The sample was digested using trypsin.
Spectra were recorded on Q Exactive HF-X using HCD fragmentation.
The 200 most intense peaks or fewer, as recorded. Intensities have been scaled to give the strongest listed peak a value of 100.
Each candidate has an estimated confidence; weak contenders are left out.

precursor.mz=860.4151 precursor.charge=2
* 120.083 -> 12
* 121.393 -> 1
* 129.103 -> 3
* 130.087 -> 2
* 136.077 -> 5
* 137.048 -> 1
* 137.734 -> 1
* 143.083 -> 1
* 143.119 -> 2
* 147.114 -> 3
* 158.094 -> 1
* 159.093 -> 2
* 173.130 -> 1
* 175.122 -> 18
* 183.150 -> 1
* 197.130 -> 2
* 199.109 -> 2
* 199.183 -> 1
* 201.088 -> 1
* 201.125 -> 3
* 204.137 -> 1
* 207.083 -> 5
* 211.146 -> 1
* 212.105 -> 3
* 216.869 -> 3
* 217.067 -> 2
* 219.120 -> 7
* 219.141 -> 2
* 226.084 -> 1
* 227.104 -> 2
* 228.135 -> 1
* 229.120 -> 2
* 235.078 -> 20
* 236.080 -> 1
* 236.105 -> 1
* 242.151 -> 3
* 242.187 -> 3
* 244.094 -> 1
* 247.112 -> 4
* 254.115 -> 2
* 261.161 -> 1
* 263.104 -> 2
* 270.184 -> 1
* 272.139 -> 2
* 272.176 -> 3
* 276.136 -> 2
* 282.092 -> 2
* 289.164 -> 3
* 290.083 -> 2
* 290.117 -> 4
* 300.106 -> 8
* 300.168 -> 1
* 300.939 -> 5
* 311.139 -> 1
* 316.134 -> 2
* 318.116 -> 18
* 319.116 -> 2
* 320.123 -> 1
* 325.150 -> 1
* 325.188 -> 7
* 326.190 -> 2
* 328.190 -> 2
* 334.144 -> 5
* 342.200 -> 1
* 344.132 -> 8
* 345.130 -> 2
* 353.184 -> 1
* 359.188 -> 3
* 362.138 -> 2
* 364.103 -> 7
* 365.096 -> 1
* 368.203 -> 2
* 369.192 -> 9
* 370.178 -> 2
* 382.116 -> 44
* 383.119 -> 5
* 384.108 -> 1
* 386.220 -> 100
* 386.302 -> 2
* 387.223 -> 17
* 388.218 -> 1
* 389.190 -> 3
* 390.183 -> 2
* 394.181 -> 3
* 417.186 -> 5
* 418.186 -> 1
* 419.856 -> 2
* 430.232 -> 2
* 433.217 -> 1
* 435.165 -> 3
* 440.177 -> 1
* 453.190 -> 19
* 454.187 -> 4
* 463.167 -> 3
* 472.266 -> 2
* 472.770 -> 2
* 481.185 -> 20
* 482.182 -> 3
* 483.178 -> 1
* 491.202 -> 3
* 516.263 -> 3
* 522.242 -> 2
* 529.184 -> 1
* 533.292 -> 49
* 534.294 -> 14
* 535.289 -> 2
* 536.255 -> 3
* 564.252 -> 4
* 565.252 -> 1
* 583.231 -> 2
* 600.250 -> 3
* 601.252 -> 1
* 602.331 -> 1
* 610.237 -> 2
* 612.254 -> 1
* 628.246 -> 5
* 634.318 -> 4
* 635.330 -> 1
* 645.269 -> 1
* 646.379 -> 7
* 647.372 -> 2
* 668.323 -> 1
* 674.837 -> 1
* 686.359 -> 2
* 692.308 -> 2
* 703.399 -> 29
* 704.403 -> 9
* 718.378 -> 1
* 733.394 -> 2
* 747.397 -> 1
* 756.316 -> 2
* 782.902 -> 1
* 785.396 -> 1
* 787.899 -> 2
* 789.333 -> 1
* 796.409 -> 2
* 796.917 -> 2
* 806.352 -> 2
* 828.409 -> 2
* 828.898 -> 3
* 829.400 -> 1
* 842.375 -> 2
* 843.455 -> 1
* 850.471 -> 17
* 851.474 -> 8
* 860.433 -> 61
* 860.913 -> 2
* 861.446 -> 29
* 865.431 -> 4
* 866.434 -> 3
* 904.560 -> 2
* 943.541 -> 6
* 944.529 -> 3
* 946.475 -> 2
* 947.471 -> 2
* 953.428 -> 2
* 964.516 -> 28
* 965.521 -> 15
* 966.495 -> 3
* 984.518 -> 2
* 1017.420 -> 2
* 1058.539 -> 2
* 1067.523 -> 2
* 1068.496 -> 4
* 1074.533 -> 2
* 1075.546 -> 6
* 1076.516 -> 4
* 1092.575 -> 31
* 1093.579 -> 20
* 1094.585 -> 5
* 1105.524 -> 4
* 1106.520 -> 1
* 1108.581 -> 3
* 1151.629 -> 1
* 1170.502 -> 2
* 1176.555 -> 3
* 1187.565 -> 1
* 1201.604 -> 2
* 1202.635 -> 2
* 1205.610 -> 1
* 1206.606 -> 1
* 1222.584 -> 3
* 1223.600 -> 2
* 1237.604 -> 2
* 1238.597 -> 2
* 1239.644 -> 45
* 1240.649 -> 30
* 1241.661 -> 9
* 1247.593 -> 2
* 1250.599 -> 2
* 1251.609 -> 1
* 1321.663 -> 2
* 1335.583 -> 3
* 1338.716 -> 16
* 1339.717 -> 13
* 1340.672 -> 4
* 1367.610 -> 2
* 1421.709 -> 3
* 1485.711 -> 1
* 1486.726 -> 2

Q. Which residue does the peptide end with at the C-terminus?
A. Arginine (R)

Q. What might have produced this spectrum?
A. M(ox)SM(ox)VFQNFGLFPNR
Estimated probability: 99%

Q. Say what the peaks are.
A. 175.122 y1 | 289.164 y2 | 386.220 y3 | 533.292 y4 | 646.379 y5 | 703.399 y6 | 850.471 y7 | 964.516 y8 | 1092.575 y9 | 1239.644 y10 | 1338.716 y11 | 235.078 b2 | 382.116 b3 | 481.185 b4 | 756.316 b6 | 158.094 y1-NH3 | 272.139 y2-NH3 | 369.192 y3-NH3 | 516.263 y4-NH3 | 1075.546 y9-NH3 | 217.067 b2-H2O | 318.116 b3-CH4SO | 364.103 b3-H2O | 417.186 b4-CH4SO | 953.428 b8-CH4SO | 207.083 a2 | 453.190 a4 | 212.105 PN internal | 261.161 LF internal | 390.183 FQN internal | 472.266 LFPN internal | 522.242 M(ox)VFQ internal | 120.083 Imm-F | 236.080 b2 iso1 | 383.119 b3 iso1 | 387.223 y3 iso1 | 418.186 b4-CH4SO iso1 | 534.294 y4 iso1 | 704.403 y6 iso1 | 851.474 y7 iso1 | 965.521 y8 iso1 | 1093.579 y9 iso1 | 1094.585 y9 iso2 | 1240.649 y10 iso1 | 1241.661 y10 iso2 | 1339.717 y11 iso1